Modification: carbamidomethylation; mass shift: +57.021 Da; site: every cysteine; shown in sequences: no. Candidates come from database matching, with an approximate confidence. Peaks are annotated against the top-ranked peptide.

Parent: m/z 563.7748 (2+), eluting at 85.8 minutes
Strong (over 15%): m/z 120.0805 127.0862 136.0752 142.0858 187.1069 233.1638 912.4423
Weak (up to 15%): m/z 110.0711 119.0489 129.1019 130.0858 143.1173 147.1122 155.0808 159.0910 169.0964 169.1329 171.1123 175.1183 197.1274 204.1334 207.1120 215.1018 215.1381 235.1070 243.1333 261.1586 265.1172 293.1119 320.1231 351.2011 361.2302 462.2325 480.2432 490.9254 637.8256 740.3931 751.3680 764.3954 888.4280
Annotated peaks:
* 120.0805 = imm. F
* 129.1019 = y(1)-H2O
* 130.0858 = y(1)-NH3
* 147.1122 = y(1)
* 187.1069 = a(2)
* 204.1334 = y(2)
* 215.1018 = b(2)
* 215.1381 = internal IE-CO
* 233.1638 = internal FI-CO
* 243.1333 = internal IE
* 261.1586 = internal FI
* 320.1231 = internal GDF
* 351.2011 = y(3)
* 462.2325 = y(4)-H2O
* 480.2432 = y(4)
* 740.3931 = y(6)
* 912.4423 = y(8)
ID: DVGDFIEFGK [very high]
Precursor mass error: +0.7 ppm; Intensity explained: 56%; Cleavages seen: 6 of 9; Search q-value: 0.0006; Organism: Brugia malayi; Precursor neutral mass: 1125.535 Da; Order taken from the database: D1-V2, G3-D4, F5-I6

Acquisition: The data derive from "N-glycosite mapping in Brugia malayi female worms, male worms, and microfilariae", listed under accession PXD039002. Taxon: Brugia malayi. Sample conditions: material: microfilariae; time: microfilariae; treatment: PNGase F deglycosylation in 18O water; extract: total tryptic peptides (no enrichment). Enzyme used for proteolysis: trypsin. Fragment spectra were generated by HCD and measured on Q Exactive.